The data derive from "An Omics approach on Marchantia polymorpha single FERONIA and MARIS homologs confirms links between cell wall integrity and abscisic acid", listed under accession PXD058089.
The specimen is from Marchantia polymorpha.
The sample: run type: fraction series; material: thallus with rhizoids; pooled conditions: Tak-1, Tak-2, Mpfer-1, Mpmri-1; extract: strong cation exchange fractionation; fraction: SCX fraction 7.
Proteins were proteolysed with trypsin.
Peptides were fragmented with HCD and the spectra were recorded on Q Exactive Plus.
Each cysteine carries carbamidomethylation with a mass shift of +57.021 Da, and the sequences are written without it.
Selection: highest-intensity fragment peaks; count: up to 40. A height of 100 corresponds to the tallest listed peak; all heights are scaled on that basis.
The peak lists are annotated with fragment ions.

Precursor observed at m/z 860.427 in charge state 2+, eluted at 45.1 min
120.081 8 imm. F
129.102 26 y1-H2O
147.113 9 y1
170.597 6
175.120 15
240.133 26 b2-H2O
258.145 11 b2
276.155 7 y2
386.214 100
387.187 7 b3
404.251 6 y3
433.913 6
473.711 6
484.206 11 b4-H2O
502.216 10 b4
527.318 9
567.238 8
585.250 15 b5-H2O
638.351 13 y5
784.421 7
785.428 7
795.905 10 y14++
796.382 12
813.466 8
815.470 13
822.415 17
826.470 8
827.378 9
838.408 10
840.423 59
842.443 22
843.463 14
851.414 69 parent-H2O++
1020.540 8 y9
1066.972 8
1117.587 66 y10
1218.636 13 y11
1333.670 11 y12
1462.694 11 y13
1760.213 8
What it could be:
1. EKEDTPGPLDSFKEK, near certain, 99%
Modifications: none
Molecular formula: C75H118N18O28
Monoisotopic mass: 1718.8363 Da
Neutral mass: 1718.839 Da
Order not shown by the fragments: G7-D10, S11-F12